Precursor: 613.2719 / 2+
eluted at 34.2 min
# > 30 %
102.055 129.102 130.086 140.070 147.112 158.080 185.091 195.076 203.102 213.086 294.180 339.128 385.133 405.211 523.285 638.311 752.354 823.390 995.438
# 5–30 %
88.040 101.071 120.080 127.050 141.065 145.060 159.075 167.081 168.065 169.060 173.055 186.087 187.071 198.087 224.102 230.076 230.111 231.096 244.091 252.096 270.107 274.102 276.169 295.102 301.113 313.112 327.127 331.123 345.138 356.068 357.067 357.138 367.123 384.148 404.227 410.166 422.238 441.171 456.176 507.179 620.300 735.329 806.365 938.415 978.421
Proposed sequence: ETGDANDTQFK, good
Modifications: none; Formula: C50H76N14O22; Error: +2.8 ppm; Matched intensity: 66%; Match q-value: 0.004; Precursor neutral mass: 1224.529 Da; Termini: one end was not made by the enzyme; Residues whose order the peaks leave open: E1-T2
Peak labels: 88.040: Imm-D, 101.071: Imm-Q, 102.055: a1, 120.080: Imm-F, 129.102: y1-H2O, 130.086: y1-NH3, 141.065: TG-H2O internal, 145.060: GD-CO internal, 147.112: y1, 159.075: TG internal, 173.055: GD internal, 186.087: AN internal, 187.071: DA internal, 203.102: a2, 213.086: b2-H2O, 230.076: ND internal, 230.111: TQ internal, 231.096: b2, 244.091: GDA internal, 270.107: b3-H2O, 274.102: TGD internal, 276.169: y2-H2O, 294.180: y2, 301.113: DAN internal, 313.112: NDT-H2O internal, 327.127: DTQ-H2O internal, 331.123: NDT internal, 345.138: DTQ internal, 385.133: b4-H2O, 404.227: y3-H2O, 405.211: y3-NH3, 422.238: y3, 523.285: y4, 620.300: y5-H2O, 638.311: y5, 735.329: y6-NH3, 752.354: y6, 806.365: y7-NH3, 823.390: y7, 938.415: y8, 995.438: y9

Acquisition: Sample from Nitrospira moscoviensis. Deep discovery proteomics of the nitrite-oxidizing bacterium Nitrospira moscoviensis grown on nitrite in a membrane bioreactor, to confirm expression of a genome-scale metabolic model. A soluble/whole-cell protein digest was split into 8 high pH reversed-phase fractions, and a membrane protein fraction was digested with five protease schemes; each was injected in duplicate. Conditions of this sample: run type: fraction series; strain: M-1; genome: NZ_CP011801.1; material: cells; medium: NOB mineral salts medium with nitrite; setting: membrane bioreactor, steady state; extract: soluble protein fraction, high pH reversed-phase fractionated; fraction: high pH fraction 1. The digestion used trypsin. Instrument = Q Exactive.